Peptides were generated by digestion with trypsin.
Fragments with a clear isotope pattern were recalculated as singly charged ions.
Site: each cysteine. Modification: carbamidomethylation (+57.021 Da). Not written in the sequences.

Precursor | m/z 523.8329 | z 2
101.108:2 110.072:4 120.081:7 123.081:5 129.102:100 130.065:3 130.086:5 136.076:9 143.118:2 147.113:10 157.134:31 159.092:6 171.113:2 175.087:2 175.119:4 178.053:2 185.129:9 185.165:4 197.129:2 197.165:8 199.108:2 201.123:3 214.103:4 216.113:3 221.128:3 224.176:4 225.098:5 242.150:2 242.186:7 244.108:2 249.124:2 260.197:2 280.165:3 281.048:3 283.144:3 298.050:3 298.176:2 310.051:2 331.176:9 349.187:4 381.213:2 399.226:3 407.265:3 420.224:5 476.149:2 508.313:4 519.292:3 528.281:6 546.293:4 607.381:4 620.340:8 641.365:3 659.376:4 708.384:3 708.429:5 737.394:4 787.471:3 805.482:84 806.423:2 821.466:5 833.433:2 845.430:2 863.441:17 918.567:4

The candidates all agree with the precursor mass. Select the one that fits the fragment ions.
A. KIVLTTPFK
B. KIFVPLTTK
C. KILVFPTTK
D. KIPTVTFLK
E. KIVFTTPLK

KIPTVTFLK, choice D. Tally of matched b and y ions: 4 for A, 4 for B, 4 for C, 10 for D and 6 for E.

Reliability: 99%
Fragment assignments: {"a1": 101.108, "immonium F": 120.081, "y1-H2O": 129.102, "y1-NH3": 130.086, "y1": 147.113, "b2-H2O": 224.176, "b2": 242.186, "y2": 260.197, "int. PTV-H2O": 280.165, "int. PTV": 298.176, "int. PTVT": 399.226, "y3": 407.265, "y4": 508.313, "int. PTVTF": 546.293, "y5": 607.381, "int. PTVTFL": 659.376, "y6": 708.429, "b7": 787.471, "y7": 805.482, "y8": 918.567}